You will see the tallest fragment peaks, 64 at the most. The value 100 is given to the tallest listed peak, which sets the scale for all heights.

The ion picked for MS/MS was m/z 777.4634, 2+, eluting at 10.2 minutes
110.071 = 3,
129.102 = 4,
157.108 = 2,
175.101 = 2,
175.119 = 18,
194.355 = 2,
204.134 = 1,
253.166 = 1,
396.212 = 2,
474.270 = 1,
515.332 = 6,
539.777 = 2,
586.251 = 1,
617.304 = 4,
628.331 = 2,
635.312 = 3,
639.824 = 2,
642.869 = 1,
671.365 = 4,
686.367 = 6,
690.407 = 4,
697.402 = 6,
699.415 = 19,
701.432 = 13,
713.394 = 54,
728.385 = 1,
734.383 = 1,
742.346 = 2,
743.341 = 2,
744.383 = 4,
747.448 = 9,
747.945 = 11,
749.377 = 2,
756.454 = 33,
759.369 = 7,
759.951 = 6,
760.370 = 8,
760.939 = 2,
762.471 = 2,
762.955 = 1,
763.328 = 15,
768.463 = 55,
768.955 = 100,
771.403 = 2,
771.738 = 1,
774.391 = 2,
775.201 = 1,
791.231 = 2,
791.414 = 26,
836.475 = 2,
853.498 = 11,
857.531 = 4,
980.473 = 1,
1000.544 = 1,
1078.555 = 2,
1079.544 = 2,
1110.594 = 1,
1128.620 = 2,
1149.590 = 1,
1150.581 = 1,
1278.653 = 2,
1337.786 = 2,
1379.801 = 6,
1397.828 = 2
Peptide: RLRKPSDSVIVQR
Chance of being right: 99%
Modified residues: none; Formula: C66H120N24O19; Intensity explained: 48%; Bonds covered: 7 of 12; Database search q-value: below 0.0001; Taxon: Akkermansia muciniphila; Precursor neutral mass: 1552.912 Da
Labelled peaks:
precursor-NH3²⁺	768.955
precursor-H2O²⁺	768.463
y12²⁺	699.415
y1	175.119
y6	701.432
b7	853.498
y4	515.332
b12	1379.801
b12²⁺	690.407
y12	1397.828
y10	1128.620
y1-H2O	157.108
b7-NH3	836.475
b2-NH3	253.166
y9	1000.544
y11²⁺	642.869

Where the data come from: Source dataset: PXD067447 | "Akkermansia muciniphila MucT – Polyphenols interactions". Sample origin: Akkermansia muciniphila ATCC BAA-835. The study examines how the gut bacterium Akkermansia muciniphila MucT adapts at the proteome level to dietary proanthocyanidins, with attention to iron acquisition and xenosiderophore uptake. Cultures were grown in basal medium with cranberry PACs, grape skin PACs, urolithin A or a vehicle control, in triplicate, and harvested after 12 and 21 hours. Experimental condition: strain: MucT (ATCC BAA-835); material: cells; medium: basal medium; treatment: vehicle control; time: 21 h. Protein cleavage by trypsin. How were the spectra acquired? On Orbitrap Exploris 480, using HCD.